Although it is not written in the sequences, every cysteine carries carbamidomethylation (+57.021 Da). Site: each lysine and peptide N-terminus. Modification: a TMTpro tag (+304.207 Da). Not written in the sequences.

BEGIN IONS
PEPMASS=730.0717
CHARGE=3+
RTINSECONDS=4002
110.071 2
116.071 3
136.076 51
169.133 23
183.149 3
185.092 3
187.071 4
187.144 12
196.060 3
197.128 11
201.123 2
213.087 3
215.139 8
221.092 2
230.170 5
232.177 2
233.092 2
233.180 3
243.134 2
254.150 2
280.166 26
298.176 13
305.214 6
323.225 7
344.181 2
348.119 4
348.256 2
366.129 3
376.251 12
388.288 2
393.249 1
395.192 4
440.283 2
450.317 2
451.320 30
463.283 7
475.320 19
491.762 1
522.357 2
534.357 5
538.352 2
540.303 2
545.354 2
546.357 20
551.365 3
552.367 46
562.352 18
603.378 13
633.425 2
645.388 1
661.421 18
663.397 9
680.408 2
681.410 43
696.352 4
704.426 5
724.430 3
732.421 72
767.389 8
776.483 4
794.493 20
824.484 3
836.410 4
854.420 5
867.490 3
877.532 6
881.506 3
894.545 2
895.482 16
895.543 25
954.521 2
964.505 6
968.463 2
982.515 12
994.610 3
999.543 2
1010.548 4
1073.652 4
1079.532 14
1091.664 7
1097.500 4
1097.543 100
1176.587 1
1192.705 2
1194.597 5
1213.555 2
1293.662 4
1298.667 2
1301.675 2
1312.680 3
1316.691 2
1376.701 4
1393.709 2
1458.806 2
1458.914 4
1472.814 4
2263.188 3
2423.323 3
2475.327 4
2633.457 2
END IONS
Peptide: AVAGEYSDPVTLETK
ID confidence: 99%
Not ruled out: none found
Formula: C85[13C]14H160N18[15N]4O32
Monoisotopic mass: 2187.1920 Da
Error: +0.6 ppm
Explained intensity: 79%
Bonds covered: 14 of 14
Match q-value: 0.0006
Protein match: Fibronectin type III and SPRY domain containing 1-like (Fsd1l, A0A0G2JZ60)
Protein positions: 252-266
Taxon: Rattus norvegicus
Precursor neutral mass: 2187.193 Da
Order not fixed by the main ion series: none
Fragment assignments:
1097.543,b8
732.421,b5
136.076,immonium Y
552.367,y2
681.410,y3
451.320,y1
280.166,internal PVT-H2O
895.543,y5
169.133,internal PV-CO
794.493,y4
546.357,b3
475.320,b2
895.482,b6
1079.532,b8-H2O
298.176,internal PVT
603.378,b4
187.144,internal TL-CO
376.251,b1
982.515,b7
197.128,internal PV
663.397,y3-H2O
215.139,internal TL
1091.664,y7
964.505,b7-H2O
305.214,tag ion
877.532,y5-H2O
1194.597,b9
534.357,y2-H2O
704.426,a5
348.119,internal YSD-H2O
1293.662,b10
1376.701,b11-H2O
187.071,internal GE
1073.652,y7-H2O
776.483,y4-H2O
867.490,a6
994.610,y6
213.087,internal DP
185.092,internal DP-CO
366.129,internal YSD
348.256,a1
201.123,internal VT
954.521,a7
243.134,internal LE
344.181,internal TLE
540.303,internal PVTLE
1176.587,b9-H2O

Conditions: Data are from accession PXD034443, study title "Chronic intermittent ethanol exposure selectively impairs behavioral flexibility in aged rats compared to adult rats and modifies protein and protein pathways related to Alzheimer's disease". Organism of origin: Rattus norvegicus. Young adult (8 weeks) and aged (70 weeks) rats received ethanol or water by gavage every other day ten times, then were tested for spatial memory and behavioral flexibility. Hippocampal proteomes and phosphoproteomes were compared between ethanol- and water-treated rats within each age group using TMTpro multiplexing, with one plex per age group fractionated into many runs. Conditions of this sample: material: hippocampus; time: aged (70 weeks old at start); tmt mix: ethanol gavage and water gavage rats; fraction: 19. The peptides result from digestion with trypsin. The mass spectrometer was Q Exactive HF.